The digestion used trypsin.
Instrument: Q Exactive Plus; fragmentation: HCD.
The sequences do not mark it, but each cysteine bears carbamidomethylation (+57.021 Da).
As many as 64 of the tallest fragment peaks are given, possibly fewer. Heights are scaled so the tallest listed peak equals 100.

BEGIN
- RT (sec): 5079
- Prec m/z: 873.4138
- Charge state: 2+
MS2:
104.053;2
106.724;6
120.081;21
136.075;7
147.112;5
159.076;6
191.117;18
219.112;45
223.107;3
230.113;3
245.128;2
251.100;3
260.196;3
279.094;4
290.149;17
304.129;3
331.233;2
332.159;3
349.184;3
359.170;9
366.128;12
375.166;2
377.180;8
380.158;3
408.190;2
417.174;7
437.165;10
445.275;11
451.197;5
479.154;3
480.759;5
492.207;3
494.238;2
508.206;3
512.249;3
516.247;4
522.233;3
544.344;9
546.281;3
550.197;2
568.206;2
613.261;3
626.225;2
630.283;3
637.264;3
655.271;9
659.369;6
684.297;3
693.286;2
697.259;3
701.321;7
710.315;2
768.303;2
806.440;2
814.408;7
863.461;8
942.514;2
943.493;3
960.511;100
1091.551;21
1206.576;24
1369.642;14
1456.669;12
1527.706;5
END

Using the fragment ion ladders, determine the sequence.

Since the precursor at m/z 873.4138 has charge 2+, its neutral mass is 1744.813 Da.

We read the y series from the C-terminus, starting from water plus a proton (19.018):
y1 147.112: +128.094 = K
y2 260.196: +113.084 = L/I
y3 331.233: +71.037 = A
y4 445.275: +114.042 = N
y5 544.344: +99.069 = V
y6 659.369: +115.025 = D
y7 806.440: +147.071 = F
y8 863.461: +57.021 = G
y9 960.511: +97.050 = P
y10 1091.551: +131.040 = M
y11 1206.576: +115.025 = D
y12 1369.642: +163.066 = Y
y13 1456.669: +87.027 = S
y14 1527.706: +71.037 = A
Remainder from the last y ion to MH+: 218.11 = tentatively A + F, order unknown

b-ion series, N-terminus onward, starting at 1.007 (a proton):
b2 219.112: +218.105 = tentatively A + F, order unknown
b3 290.149: +71.037 = A
b4 377.180: +87.031 = S
b6 655.271: +278.091 = tentatively D + Y, or F + M, or M + M(+15.99), order unknown

Partial sequence: [gap 218.105]ASYDMPGFDVNALK. Any L could be I.

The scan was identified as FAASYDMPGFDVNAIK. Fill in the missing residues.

FA accounts for the 218.105 gap (calc. 218.106).
Whole peptide: calculated 1744.813 Da, measured 1744.813.

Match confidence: 0.99
Fragment ions:
y1+	147.112
y2+	260.196
y3+	331.233
y4+	445.275
y5+	544.344
y6+	659.369
y7+	806.440
y8+	863.461
y9+	960.511
y9++	480.759
y10+	1091.551
y10++	546.281
y11+	1206.576
y12+	1369.642
y13+	1456.669
y14+	1527.706
b2+	219.112
b3+	290.149
b4+	377.180
b6+	655.271
y9-NH3+	943.493
b4-H2O+	359.170
b5-H2O+	522.233
b6-H2O+	637.264
b7-H2O+	768.303
a2+	191.117
a4+	349.184
internal AS	159.076
internal SY-CO	223.107
internal AAS	230.113
internal SY	251.100
internal YD	279.094
internal SYD	366.128
internal PGFD	417.174
internal ASYD	437.165
internal PGFDV	516.247
internal PGFDVN	630.283
immonium M	104.053
immonium F	120.081
immonium Y	136.075